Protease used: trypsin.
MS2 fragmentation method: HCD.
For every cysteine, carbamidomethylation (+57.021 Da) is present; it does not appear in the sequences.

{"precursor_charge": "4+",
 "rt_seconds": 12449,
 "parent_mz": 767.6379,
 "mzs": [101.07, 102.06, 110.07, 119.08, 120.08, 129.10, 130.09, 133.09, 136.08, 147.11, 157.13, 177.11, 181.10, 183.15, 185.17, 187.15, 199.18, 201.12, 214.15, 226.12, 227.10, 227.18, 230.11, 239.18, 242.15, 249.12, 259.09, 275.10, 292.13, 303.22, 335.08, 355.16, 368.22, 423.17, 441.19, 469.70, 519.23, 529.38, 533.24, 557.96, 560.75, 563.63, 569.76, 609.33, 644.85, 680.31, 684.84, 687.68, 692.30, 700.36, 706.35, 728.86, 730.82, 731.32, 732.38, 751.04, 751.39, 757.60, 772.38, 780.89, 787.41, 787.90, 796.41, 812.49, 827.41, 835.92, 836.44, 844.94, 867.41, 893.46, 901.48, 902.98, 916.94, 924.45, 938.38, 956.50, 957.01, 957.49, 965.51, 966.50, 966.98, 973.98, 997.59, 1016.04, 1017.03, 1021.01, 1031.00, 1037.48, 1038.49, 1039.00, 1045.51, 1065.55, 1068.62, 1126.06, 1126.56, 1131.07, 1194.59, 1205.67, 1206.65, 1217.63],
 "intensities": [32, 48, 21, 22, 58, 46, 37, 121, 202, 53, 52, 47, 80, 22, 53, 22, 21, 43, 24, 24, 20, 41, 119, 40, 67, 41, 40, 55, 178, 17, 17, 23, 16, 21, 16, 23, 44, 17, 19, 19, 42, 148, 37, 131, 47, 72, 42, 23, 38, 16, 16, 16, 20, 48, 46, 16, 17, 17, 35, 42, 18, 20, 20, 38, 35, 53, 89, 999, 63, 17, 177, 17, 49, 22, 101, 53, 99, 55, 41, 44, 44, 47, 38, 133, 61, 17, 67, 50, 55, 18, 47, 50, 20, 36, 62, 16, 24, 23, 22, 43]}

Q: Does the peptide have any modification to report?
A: The answer is no.

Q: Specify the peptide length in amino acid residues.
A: Residues: 27.

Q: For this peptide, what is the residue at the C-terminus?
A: The residue is lysine (K).

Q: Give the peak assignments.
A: y1 +K = 147.11, y2 +R = 303.22, y4 +LL = 529.38, y7 +GPE = 812.49, y9 +AN = 997.59, y10 +A = 1068.62, y11 +H = 1205.67, y13 2+ +EE = 732.38, y14 2+ +Q = 796.41, y15 2+ +P = 844.94, y15 3+ = 563.63, y16 2+ +I = 901.48, y17 2+ +Q = 965.51, y18 2+ +T = 1016.04, y19 2+ +V = 1065.55, y21 2+ +EE = 1194.59, b2 +YQ = 292.13, b3 +M = 423.17, b6 +TGV = 680.31, b8 +EE = 938.38, b9 +V = 1037.48, y1-H2O = 129.10, y1-NH3 = 130.09, y14-H2O 2+ = 787.41, y14-NH3 2+ = 787.90, y15-H2O 2+ = 835.92, y15-NH3 2+ = 836.44, y17-H2O 2+ = 956.50, y17-NH3 2+ = 957.01, b2-NH3 = 275.10, internal LL-CO = 199.18, internal VT = 201.12, internal QI-CO = 214.15, internal PQ = 226.12, internal PE = 227.10, internal LL = 227.18, internal TQ = 230.11, internal QI = 242.15, internal EE = 259.09, internal PQE = 355.16, internal PQEEHA = 692.30, Imm-Q = 101.07, Imm-E = 102.06, Imm-H = 110.07, Imm-Y = 136.08, b9 M+1 = 1038.49

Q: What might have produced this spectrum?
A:
1) YQMTGVEEVTQIPQEEHAANGPELLRK | 99%

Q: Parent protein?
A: Disintegrin and metalloproteinase domain-containing protein 10 (ADAM10, O14672), residues 185 to 211.

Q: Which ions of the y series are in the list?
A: y1, y2, y4, y7, y9, y10, y11, y13, y14, y15, y16, y17, y18, y19 and y21.

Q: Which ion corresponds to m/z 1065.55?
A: m/z 1065.55 is assigned as y19 2+, that is, the last 19 residues (VTQIPQEEHAANGPELLRK), charge 2+.